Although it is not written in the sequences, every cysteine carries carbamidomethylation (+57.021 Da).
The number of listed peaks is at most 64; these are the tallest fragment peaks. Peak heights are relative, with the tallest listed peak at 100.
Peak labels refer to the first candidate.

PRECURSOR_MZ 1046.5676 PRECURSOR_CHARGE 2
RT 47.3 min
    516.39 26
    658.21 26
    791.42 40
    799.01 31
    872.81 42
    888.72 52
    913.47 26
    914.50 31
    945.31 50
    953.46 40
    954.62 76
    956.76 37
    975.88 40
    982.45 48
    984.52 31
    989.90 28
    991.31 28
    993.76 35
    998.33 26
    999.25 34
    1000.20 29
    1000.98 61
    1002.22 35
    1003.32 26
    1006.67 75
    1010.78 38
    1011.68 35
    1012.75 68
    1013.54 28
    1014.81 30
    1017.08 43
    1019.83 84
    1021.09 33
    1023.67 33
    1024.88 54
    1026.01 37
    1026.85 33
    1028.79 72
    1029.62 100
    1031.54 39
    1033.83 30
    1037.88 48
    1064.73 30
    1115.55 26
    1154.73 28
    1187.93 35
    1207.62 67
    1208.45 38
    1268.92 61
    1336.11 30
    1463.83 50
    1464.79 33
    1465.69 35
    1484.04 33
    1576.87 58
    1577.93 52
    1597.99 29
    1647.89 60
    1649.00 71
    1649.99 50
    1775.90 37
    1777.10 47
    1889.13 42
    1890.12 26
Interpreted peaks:
516.39 y5
1154.73 y10
1268.92 y11
799.01 y14^2+
872.81 y15^2+
1207.62 b10
1463.83 b12
1576.87 b13
1647.89 b14
1775.90 b15
888.72 b15^2+
1889.13 b16
1037.88 precursor-H2O^2+
1208.45 b10 isotope
1464.79 b12 isotope
1577.93 b13 isotope
1649.00 b14 isotope
1777.10 b15 isotope
ID: ANYFNTLNLRQQLAQLGK (0.99)
Calculated monoisotopic mass: 2091.1225 Da
Mass error: -0.9 ppm
Measured neutral mass: 2091.121 Da

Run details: Proteolytic enzyme: trypsin. The spectra come from LTQ Orbitrap Elite, and fragmentation was by CID. Low-resolution MS/MS; allow 0.5 m/z on fragment masses.